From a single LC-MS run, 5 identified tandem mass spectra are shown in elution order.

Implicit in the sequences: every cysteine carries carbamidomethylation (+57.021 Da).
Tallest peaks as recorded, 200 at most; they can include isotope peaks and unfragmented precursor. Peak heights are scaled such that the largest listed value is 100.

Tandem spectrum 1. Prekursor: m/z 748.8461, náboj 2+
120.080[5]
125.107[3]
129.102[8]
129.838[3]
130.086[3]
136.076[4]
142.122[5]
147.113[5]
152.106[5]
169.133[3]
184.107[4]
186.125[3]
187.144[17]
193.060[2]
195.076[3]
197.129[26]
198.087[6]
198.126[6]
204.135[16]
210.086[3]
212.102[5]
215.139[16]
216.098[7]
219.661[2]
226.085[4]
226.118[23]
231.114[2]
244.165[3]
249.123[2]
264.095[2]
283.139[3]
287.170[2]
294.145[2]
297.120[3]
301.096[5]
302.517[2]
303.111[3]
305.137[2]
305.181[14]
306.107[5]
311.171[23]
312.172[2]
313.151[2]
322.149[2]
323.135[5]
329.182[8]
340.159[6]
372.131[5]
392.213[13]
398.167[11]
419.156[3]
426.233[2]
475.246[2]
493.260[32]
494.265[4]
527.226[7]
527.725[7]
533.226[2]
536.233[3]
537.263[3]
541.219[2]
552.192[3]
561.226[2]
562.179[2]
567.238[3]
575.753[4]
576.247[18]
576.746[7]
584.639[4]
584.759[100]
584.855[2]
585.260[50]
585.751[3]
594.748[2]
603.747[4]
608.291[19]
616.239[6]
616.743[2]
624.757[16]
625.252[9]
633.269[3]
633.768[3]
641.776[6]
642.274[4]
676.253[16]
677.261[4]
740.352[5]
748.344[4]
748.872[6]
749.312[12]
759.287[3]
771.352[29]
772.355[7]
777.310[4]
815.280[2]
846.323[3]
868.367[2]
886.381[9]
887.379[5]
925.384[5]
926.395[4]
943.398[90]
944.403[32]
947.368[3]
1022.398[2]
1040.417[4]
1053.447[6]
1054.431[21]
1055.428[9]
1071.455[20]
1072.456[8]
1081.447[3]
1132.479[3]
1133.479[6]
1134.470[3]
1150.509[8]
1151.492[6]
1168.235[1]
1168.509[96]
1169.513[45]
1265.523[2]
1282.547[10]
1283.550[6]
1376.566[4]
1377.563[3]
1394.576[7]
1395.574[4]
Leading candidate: LTNPQGDYDTSTGK (confident)
Calculated monoisotopic mass: 1495.6791 Da | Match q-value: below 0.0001 | Organism: Homo sapiens | Order not shown by the fragments: L1-T2
What each peak is: {"584.759": "y11++", "1168.509": "y11", "943.398": "y9", "585.260": "y11++ 13C", "1169.513": "y11 13C", "944.403": "y9 13C", "493.260": "y5", "771.352": "y7", "197.129": "b2-H2O", "311.171": "b3-H2O", "226.118": "internal PQ", "1054.431": "y10-NH3", "1071.455": "y10", "608.291": "y6", "576.247": "y11-NH3++", "187.144": "a2", "215.139": "b2", "676.253": "internal PQGDYD", "204.135": "y2", "305.181": "y3", "392.213": "y4", "398.167": "internal PQGD", "1282.547": "y12", "886.381": "y8", "1055.428": "y10-NH3 13C", "1150.509": "y11-H2O", "1072.456": "y10 13C", "329.182": "b3", "129.102": "y1-H2O", "216.098": "internal TN", "527.226": "y10-H2O++", "527.725": "y10-H2O++ 13C", "576.746": "y11-NH3++ 13C", "772.355": "y7 13C", "641.776": "y12++", "340.159": "internal NPQ", "1053.447": "y10-H2O", "1151.492": "y11-NH3", "198.087": "internal TN-H2O", "1283.550": "y12 13C", "887.379": "y8 13C", "212.102": "internal NP", "925.384": "y9-H2O", "147.113": "y1", "184.107": "internal NP-CO", "575.753": "y11-H2O++", "677.261": "internal PQGDYD 13C", "642.274": "y12++ 13C", "136.076": "immonium Y", "494.265": "y5 13C", "926.395": "y9-H2O 13C", "186.125": "y2-H2O", "130.086": "y1-NH3", "633.269": "y12-NH3++", "537.263": "b5-NH3", "536.233": "y10++", "633.768": "y12-NH3++ 13C", "283.139": "internal PQG", "312.172": "b3-H2O 13C", "561.226": "internal PQGDY", "1265.523": "y12-NH3", "313.151": "internal TNP", "426.233": "b4", "475.246": "y5-H2O", "868.367": "y8-H2O", "287.170": "y3-H2O"}

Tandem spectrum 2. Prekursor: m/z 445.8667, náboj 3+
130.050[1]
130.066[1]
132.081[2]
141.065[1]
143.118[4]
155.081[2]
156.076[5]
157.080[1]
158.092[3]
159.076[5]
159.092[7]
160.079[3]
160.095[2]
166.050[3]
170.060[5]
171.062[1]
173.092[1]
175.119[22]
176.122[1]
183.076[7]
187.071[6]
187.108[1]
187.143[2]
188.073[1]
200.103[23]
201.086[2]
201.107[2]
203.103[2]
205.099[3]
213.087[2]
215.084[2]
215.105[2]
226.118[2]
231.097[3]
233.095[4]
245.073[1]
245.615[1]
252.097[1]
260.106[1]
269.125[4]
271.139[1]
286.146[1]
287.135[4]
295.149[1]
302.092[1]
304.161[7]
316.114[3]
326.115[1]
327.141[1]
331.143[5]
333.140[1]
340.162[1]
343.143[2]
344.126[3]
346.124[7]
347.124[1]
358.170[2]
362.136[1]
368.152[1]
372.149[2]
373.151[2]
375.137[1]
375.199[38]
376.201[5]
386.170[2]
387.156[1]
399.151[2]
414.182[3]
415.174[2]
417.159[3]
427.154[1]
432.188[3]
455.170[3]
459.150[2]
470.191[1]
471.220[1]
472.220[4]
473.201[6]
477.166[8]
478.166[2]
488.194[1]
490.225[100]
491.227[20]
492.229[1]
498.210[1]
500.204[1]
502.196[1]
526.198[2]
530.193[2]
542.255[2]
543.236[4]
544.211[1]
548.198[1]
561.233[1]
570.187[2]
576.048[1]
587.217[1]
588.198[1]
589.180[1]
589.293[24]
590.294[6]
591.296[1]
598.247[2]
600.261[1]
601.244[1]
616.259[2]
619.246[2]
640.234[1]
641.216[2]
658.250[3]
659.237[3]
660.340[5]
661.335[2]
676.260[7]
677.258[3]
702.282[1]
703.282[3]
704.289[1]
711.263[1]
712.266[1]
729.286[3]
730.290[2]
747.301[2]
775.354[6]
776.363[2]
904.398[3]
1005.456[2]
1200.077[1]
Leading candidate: AQMTEDAVDAER (confident)
Calculated monoisotopic mass: 1334.5772 Da | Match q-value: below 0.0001 | Organism: Homo sapiens | Order not shown by the fragments: A1-Q2
What each peak is: {"490.225": "y4", "375.199": "y3", "589.293": "y5", "200.103": "b2", "175.119": "y1", "491.227": "y4 13C", "477.166": "internal MTED", "183.076": "b2-NH3", "676.260": "b6", "304.161": "y2", "346.124": "internal TED", "187.071": "internal DA", "590.294": "y5 13C", "775.354": "y7", "473.201": "y4-NH3", "159.076": "internal DA-CO", "331.143": "b3", "376.201": "y3 13C", "472.220": "y4-H2O", "233.095": "internal MT", "287.135": "y2-NH3", "231.097": "internal TE", "677.258": "b6 13C", "344.126": "internal MTE-H2O", "904.398": "y8", "316.114": "internal EDA", "729.286": "b7-H2O", "205.099": "internal MT-CO", "658.250": "b6-H2O", "414.182": "b4-H2O", "158.092": "y1-NH3", "417.159": "internal TEDA", "432.188": "b4", "659.237": "b6-NH3", "215.084": "internal MT-H2O", "776.363": "y7 13C", "201.107": "b2 13C", "213.087": "internal TE-H2O", "747.301": "b7", "358.170": "y3-NH3", "1005.456": "y9", "730.290": "b7-H2O 13C", "478.166": "internal MTED 13C", "201.086": "internal AE", "203.103": "internal TE-CO", "561.233": "b5", "362.136": "internal MTE", "176.122": "y1 13C", "260.106": "internal QM", "591.296": "y5 13C2", "173.092": "internal AE-CO", "188.073": "internal DA 13C", "295.149": "y5++", "492.229": "y4 13C2", "245.615": "y4++", "544.211": "b5-NH3"}

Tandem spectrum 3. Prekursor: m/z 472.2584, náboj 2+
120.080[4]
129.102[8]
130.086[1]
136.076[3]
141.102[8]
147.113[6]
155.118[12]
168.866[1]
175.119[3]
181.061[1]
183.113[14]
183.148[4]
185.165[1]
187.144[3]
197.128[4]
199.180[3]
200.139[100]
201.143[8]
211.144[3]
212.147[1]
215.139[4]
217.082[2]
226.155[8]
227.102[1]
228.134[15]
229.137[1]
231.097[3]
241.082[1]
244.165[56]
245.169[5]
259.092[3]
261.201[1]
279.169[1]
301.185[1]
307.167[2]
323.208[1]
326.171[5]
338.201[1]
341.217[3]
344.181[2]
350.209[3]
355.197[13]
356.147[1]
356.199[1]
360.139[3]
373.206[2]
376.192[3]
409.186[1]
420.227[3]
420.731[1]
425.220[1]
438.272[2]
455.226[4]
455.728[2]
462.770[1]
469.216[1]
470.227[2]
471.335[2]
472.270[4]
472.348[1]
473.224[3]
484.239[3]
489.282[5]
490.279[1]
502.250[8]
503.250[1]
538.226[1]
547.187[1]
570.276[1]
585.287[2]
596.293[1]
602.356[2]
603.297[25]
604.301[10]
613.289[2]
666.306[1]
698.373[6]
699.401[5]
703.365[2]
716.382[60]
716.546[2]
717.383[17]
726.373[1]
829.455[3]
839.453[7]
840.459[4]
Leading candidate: NILTEEPK (confident)
Calculated monoisotopic mass: 942.5022 Da | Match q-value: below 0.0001 | Organism: Homo sapiens | Order not shown by the fragments: N1-I2
What each peak is: {"200.139": "a2", "716.382": "y6", "244.165": "y2", "603.297": "y5", "717.383": "y6 13C", "228.134": "b2", "355.197": "y3-H2O", "604.301": "y5 13C", "129.102": "y1-H2O", "201.143": "a2 13C", "502.250": "y4", "226.155": "y2-H2O", "147.113": "y1", "698.373": "y6-H2O", "245.169": "y2 13C", "326.171": "internal LTE-H2O", "215.139": "internal LT", "197.128": "internal LT-H2O", "484.239": "y4-H2O", "259.092": "internal EE", "473.224": "internal LTEE", "231.097": "internal TE", "360.139": "internal TEE", "341.217": "b3", "187.144": "internal LT-CO", "373.206": "y3", "585.287": "y5-H2O", "344.181": "internal LTE", "503.250": "y4 13C", "356.199": "y3-H2O 13C", "229.137": "b2 13C", "130.086": "y1-NH3", "227.102": "internal EP", "323.208": "b3-H2O", "241.082": "internal EE-H2O", "356.147": "internal EEP"}

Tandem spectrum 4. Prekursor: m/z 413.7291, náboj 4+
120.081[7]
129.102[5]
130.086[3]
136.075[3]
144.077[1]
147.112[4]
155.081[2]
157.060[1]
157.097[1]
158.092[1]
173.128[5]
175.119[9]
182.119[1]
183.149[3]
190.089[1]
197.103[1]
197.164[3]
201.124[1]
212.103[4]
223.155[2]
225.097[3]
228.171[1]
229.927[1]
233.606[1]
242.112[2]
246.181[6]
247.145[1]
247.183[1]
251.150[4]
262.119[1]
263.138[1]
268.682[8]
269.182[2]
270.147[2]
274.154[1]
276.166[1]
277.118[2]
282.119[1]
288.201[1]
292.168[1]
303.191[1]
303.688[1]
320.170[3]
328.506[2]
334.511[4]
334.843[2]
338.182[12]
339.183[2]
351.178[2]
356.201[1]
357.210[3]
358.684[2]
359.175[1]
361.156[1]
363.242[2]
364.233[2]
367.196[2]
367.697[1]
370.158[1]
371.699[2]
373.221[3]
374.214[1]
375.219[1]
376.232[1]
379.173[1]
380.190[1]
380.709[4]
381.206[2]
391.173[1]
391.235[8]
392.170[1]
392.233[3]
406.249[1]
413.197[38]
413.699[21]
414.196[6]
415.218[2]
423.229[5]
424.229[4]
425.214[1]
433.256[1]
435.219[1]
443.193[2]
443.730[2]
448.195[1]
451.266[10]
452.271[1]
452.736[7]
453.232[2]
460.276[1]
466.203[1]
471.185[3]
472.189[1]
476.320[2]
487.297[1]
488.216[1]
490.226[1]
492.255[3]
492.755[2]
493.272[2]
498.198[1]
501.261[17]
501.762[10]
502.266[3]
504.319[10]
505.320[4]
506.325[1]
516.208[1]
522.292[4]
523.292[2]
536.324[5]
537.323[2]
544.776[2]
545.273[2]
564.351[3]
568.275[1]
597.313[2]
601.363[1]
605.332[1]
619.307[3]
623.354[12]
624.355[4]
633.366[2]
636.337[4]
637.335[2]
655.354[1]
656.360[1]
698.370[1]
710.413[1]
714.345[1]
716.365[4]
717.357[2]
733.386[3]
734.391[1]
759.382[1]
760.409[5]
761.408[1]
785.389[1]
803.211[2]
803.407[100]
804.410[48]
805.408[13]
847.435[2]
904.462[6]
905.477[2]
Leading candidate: SLHLLSPGSHSLFTR (confident)
Calculated monoisotopic mass: 1650.8842 Da | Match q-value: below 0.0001 | Organism: Homo sapiens | Order not shown by the fragments: L12-F13
What each peak is: {"501.261": "y9++", "338.182": "b3", "623.354": "y5", "451.266": "b4", "501.762": "y9++ 13C", "175.119": "y1", "120.081": "immonium F", "452.736": "y8++", "904.462": "y8", "173.128": "a2", "536.324": "y4", "760.409": "y6", "624.355": "y5 13C", "334.511": "y9+++", "380.709": "y6++", "522.292": "y14+++", "564.351": "b5", "492.255": "y9-H2O++", "502.266": "y9++ 13C2", "320.170": "b3-H2O", "443.730": "y8-H2O++", "492.755": "y9-H2O++ 13C", "339.183": "b3 13C", "242.112": "internal SPG", "544.776": "y10++", "633.366": "b6-H2O", "847.435": "y7", "334.843": "y9+++ 13C", "364.233": "internal LHL", "537.323": "y4 13C", "545.273": "y10++ 13C", "371.699": "y6-H2O++", "276.166": "y2", "201.124": "b2", "452.271": "b4 13C", "433.256": "b4-H2O", "158.092": "y1-NH3", "466.203": "internal PGSHS", "761.408": "y6 13C", "425.214": "internal SHSL", "282.119": "internal GSH", "379.173": "internal PGSH"}

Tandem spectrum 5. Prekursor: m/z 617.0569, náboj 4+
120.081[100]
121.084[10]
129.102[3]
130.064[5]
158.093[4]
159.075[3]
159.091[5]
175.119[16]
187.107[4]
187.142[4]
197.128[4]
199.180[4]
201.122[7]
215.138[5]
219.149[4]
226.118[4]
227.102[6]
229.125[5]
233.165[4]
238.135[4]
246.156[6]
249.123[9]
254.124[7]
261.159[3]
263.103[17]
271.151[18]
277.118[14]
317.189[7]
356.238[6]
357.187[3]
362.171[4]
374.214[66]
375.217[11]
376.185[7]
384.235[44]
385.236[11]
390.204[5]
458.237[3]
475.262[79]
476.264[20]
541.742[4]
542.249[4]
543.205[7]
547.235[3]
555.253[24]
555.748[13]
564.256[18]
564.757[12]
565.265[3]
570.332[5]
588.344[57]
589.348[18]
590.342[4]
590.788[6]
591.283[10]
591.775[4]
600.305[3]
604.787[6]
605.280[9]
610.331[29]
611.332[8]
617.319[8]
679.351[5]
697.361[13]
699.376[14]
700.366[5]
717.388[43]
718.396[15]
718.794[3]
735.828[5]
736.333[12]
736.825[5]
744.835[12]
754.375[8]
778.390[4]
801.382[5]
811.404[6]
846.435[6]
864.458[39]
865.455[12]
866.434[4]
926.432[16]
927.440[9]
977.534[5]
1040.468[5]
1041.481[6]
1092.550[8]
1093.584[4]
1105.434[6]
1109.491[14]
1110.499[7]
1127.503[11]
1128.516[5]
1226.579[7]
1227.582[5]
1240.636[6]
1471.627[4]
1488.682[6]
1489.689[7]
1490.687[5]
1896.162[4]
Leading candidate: NRIPESGGDNSVFDIFELTGAAR (confident)
Calculated monoisotopic mass: 2464.1983 Da | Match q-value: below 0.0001 | Organism: Homo sapiens | Order not shown by the fragments: N1-R2, P4-E5, F13-D14
What each peak is: {"120.081": "immonium F", "475.262": "y5", "374.214": "y4", "588.344": "y6", "384.235": "b3", "717.388": "y7", "864.458": "y8", "610.331": "b5", "555.253": "b11-H2O++", "476.264": "y5 13C", "564.256": "b11++", "589.348": "y6 13C", "271.151": "b2", "263.103": "internal FD", "175.119": "y1", "926.432": "b9", "718.396": "y7 13C", "1109.491": "b11-H2O", "277.118": "internal FE", "699.376": "y7-H2O", "555.748": "b11-NH3++", "697.361": "b6", "736.333": "b14-NH3++", "744.835": "b14++", "865.455": "y8 13C", "564.757": "b11++ 13C", "1127.503": "b11", "375.217": "y4 13C", "385.236": "b3 13C", "121.084": "immonium F 13C", "927.440": "b9 13C", "249.123": "internal FE-CO", "605.280": "b12-NH3++", "754.375": "b7", "611.332": "b5 13C", "1110.499": "b11-H2O 13C", "376.185": "internal FDI", "254.124": "b2-NH3", "317.189": "y3", "1489.689": "b14 13C", "1226.579": "b12", "543.205": "internal PESGGD", "604.787": "b12-H2O++", "1041.481": "y20++", "846.435": "y8-H2O", "227.102": "internal PE", "1488.682": "b14", "356.238": "a3", "811.404": "b8", "246.156": "y2", "700.366": "y7-NH3", "977.534": "y9", "215.138": "internal LT", "570.332": "y6-H2O", "801.382": "b15++", "735.828": "b14-H2O++", "1040.468": "b10", "679.351": "b6-H2O", "1128.516": "b11 13C", "229.125": "y2-NH3", "390.204": "internal IFE", "1490.687": "b14 13C2", "1227.582": "b12 13C", "187.107": "internal SV", "233.165": "internal IF-CO", "362.171": "internal VFD", "238.135": "y5++", "197.128": "internal LT-H2O", "1471.627": "b14-NH3", "158.093": "y1-NH3", "187.142": "internal LT-CO", "261.159": "internal IF", "159.075": "internal TG", "458.237": "y5-NH3", "357.187": "y4-NH3"}

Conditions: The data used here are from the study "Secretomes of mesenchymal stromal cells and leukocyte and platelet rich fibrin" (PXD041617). The sample originates from Homo sapiens. Conditioned media (48 h supplement-free culture or L-PRF), 3 kDa ultrafiltration, BCA assay, 10 µg protein trypsin digested; 0.5 µg peptides on Ultimate 3000 nano-LC with Orbitrap Exploris 480, label-free quantitation. Conditions of this sample: material: L-PRF conditioned medium; extract: conditioned medium, 3 kDa ultrafiltration. Enzyme used for proteolysis: trypsin. Ions fragmented via HCD.